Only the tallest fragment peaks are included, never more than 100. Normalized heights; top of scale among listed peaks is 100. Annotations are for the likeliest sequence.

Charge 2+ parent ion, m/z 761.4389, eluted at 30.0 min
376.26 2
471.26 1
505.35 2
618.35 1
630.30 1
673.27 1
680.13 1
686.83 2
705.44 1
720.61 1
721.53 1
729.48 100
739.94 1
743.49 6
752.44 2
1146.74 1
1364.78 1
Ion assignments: y1+ at 376.26, y2+ at 505.35, b4-NH3+ at 729.48, prec-H2O++ at 752.44
Ranking: {"[TMT6plex]-AK[Acetyl]M[Oxidation]QASIEK[TMT6plex]": "99%"}
PTMs: a TMT 6/10/11-plex tag on the N-terminus, acetylation on K2, oxidation on M3 and a TMT 6/10/11-plex tag on K9; Chemical formula: C60[13C]8H118N14[15N]2O20S; Theoretical neutral mass: 1520.8638 Da; Error: -0.4 ppm; Bonds covered: 2 of 8; Protein: Nucleophosmin (NPM1, P06748); Protein's organism: Homo sapiens; Stretches of unproven order: A1-I7

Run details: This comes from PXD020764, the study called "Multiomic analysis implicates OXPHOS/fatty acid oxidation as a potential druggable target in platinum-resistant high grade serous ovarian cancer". Sampled organism(s): Homo sapiens. Sample details: material: cells; health: high grade serous ovarian cancer; extract: acetyl-lysine peptide enrichment (acetylome); multiplexed conditions: cell line pairs (platinum-sensitive and resistant), carboplatin 8 h, 24 h or vehicle, plus bridge channel. The digesting enzyme was trypsin. These are CID spectra acquired on Orbitrap Fusion. Fragment m/z values are accurate only to about 0.5.